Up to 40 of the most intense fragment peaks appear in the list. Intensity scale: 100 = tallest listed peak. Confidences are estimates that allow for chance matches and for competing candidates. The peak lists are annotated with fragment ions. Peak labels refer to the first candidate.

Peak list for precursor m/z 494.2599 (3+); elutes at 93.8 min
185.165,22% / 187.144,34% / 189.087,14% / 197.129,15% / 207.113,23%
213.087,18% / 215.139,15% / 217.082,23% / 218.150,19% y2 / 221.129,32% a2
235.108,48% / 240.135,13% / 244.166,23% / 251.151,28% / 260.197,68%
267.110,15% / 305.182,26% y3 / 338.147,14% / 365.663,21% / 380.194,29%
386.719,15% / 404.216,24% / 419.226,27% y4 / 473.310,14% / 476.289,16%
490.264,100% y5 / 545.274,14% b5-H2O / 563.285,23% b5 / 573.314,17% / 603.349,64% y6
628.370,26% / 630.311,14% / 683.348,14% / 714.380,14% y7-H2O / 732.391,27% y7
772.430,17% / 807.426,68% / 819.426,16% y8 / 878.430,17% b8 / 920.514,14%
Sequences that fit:
* TFKGEVSEIANSAK: 99%
Chemical formula: C64H105N17O23
Theoretical neutral mass: 1479.7569 Da
Precursor error: +0.6 ppm
Matched intensity: 36%
Bonds covered: 8 of 13
Species: Chlorobaculum tepidum
Neutral mass: 1479.758 Da

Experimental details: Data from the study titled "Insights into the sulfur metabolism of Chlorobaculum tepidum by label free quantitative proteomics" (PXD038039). Organism: Chlorobaculum tepidum TLS. Sample conditions: material: whole cell lysate; time: 40 hours post incubation. Digestion enzyme: trypsin. MS2 fragmentation method: HCD.